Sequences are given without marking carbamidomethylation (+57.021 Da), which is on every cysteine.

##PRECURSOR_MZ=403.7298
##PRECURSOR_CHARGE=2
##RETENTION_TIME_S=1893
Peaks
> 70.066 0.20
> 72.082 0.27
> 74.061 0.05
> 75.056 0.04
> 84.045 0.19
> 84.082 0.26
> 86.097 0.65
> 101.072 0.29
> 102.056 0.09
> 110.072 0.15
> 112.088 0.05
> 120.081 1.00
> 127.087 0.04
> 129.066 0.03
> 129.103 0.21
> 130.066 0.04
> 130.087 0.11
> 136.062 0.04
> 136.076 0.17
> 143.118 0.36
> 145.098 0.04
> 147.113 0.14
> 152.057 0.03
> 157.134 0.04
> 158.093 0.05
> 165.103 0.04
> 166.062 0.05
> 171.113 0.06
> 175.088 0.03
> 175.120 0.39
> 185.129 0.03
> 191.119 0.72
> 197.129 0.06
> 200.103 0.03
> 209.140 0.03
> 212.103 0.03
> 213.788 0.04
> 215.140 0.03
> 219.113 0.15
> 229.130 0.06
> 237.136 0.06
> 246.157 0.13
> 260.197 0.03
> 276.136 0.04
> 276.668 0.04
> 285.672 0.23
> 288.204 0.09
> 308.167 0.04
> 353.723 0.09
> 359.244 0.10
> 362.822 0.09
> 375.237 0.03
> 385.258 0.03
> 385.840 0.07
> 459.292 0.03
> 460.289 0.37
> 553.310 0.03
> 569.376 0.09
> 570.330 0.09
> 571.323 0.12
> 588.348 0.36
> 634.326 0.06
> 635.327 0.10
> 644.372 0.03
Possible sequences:
#1 AFQTIAR, probability 95%
Modifications: none
Error: +0.5 ppm
Backbone bonds with an ion: 5 of 6
Ion assignments: imm T (74.061), imm Q-NH3 (84.045), imm L/I (86.097), imm Q (101.072), imm R-NH3 (112.088), imm F (120.081), int(IA-CO) (157.134), y1-NH3 (158.093), y1 (175.120), int(IA) (185.129), a2 (191.119), int(TI-H2O) (197.129), int(TI) (215.140), b2 (219.113), y2-NH3 (229.130), y2 (246.157), int(FQ) (276.136), y5-H2O(2+) (285.672), y3 (359.244), y4 (460.289), y5-NH3 (571.323), y5 (588.348)

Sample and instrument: Organism of origin: Homo sapiens. Sample conditions: time: 3 h; method: label-free. Proteolysis was carried out with trypsin. Ions fragmented via HCD.